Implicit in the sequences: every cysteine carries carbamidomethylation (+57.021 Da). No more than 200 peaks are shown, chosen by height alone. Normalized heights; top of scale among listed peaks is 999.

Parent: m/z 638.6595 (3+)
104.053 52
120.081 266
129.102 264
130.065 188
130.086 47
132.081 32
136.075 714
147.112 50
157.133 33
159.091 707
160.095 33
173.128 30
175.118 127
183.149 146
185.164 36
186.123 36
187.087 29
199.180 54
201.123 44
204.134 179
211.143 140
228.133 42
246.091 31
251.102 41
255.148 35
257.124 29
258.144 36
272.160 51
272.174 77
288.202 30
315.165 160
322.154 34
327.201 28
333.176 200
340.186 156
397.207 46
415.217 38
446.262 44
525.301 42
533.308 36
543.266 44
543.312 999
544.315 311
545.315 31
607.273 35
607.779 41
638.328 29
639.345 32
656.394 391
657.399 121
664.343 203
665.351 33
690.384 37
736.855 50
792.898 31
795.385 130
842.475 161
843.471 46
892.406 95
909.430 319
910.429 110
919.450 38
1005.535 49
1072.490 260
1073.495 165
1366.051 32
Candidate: KGIFSMMNYWLPLEGK (almost certain)
PTMs: none
Molecular formula: C90H136N20O22S2
Mass error: -0.7 ppm
Matched intensity: 84%
Peak identities:
mz,ion
104.053,imm. M
120.081,imm. F
129.102,y1-H2O
130.086,y1-NH3
136.075,imm. Y
147.112,y1
159.091,imm. W
160.095,imm. W 13C
183.149,LP-CO internal
186.123,b2
204.134,y2
211.143,LP internal
246.091,MN internal
272.160,y5++
315.165,y3-H2O
333.176,y3
340.186,PLE internal
397.207,PLEG internal
446.262,y4
525.301,y5-H2O
533.308,b5
543.312,y5
544.315,y5 13C
545.315,y5 13C2
656.394,y6
657.399,y6 13C
664.343,b6
665.351,b6 13C
795.385,b7
842.475,y7
843.471,y7 13C
892.406,b8-NH3
909.430,b8
910.429,b8 13C
1005.535,y8
1072.490,b9
1073.495,b9 13C

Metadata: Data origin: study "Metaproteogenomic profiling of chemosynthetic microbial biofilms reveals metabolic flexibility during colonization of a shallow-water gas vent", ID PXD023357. Recorded for this sample: organism: microbial mat metagenome (Epsilon- and Gammaproteobacteria); material: filamentous microbial biofilm; setting: shallow-water marine gas vent, about 3 m depth; extract: total protein, Laemmli buffer and urea, in-gel trypsin digest; method: label-free nanoLC-MS/MS, C18, Q Exactive HF, data-dependent acquisition. Enzyme: trypsin.